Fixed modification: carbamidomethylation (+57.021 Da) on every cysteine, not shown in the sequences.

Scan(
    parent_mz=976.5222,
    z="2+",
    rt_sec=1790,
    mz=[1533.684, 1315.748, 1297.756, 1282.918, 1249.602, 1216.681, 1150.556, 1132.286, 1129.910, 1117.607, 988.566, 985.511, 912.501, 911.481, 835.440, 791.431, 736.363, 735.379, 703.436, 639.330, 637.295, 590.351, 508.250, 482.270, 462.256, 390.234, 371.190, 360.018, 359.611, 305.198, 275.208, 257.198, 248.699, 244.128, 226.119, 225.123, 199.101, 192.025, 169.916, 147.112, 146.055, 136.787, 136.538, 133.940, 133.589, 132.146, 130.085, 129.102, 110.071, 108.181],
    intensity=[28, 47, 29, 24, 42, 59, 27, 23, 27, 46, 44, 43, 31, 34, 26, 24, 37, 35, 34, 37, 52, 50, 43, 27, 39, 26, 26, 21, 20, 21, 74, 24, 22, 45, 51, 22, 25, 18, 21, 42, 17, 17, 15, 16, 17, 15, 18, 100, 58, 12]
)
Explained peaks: 129.102: y1-H2O | 275.208: y2 | 1216.681: y11 | 110.071: immonium H | 637.295: b5 | 590.351: y5 | 1315.748: y12 | 1117.607: y10 | 244.128: internal DK | 988.566: y9 | 508.250: b4 | 1249.602: b11 | 147.112: y1 | 736.363: b6 | 703.436: y6 | 371.190: b3 | 835.440: b7 | 390.234: y3 | 257.198: y2-H2O | 791.431: y14 2+ | 225.123: b2-NH3 | 130.085: y1-NH3
Candidates:
- IQEHQ(+0.98)VVEGEVISIDKK 0.99
Modifications: deamidation on Q5 | Molecular formula: C85H142N22O30 | Cleavages seen: 11 of 16 | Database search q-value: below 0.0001 | Neutral mass: 1951.030 Da | Order not shown by the fragments: I1-E3, G9-V11, S13-I14

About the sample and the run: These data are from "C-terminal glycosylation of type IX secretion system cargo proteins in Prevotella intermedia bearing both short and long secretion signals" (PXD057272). The sample was taken from Prevotella intermedia ATCC 25611 = DSM 20706. Conditions of this sample: strain: ATCC 25611; medium: brain-heart infusion and tryptic soy broth with hemin, vitamin K and cysteine; time: 24 h growth. The proteins underwent trypsin digestion. The spectra were recorded on Orbitrap Fusion Lumos.